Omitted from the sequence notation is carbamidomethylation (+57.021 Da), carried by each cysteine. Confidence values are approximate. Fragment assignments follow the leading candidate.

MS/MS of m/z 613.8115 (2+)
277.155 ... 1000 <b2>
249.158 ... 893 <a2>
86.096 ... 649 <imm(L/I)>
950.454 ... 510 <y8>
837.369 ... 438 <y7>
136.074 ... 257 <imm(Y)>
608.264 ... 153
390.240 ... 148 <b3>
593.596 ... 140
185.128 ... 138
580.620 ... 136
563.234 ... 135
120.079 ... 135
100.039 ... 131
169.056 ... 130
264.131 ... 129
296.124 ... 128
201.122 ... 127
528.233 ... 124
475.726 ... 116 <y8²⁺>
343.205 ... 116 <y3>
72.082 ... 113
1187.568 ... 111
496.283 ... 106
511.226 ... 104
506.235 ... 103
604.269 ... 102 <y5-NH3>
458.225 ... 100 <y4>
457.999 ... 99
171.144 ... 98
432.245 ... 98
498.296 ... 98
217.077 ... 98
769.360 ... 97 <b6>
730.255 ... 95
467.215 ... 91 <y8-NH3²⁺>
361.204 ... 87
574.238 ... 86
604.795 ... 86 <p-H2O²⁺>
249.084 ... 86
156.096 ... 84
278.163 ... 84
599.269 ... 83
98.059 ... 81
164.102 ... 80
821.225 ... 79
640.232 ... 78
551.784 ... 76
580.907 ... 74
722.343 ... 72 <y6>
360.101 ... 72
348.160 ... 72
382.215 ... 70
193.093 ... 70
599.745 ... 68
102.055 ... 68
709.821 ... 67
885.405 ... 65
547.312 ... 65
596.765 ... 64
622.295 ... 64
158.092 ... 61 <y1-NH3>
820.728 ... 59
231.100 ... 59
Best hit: LYLDTYDAPR
Confidence: 90%
Elemental formula: C56H83N13O18; Calculated monoisotopic mass: 1225.5979 Da; Precursor error: +8.6 ppm; Matched intensity: 51%; Cleavages seen: 5 of 9; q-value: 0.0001; Source protein: 3-ketoacyl-CoA thiolase (phaAa, I3R3D1); Residues: 151-160; Neutral mass: 1225.608 Da; Residues the ladder does not order: L1-Y2, T5-Y6, A8-R10

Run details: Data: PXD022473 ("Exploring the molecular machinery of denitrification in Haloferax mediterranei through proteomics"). Organism of origin: Haloferax mediterranei ATCC 33500. Sample conditions: strain: R-4 (ATCC 33500); material: membrane fraction (detergent micelles); genotype: wild type; treatment: anaerobic with 50 mM nitrate (denitrifying); time: 6 days anaerobic incubation; medium: 20% salt water with 0.5% yeast extract; extract: Triton X-100 solubilised membrane proteins; method: reversed-phase peptide LC, positive ESI QTOF, Auto MS/MS. The digestion used trypsin. Ion dissociation was performed by CID.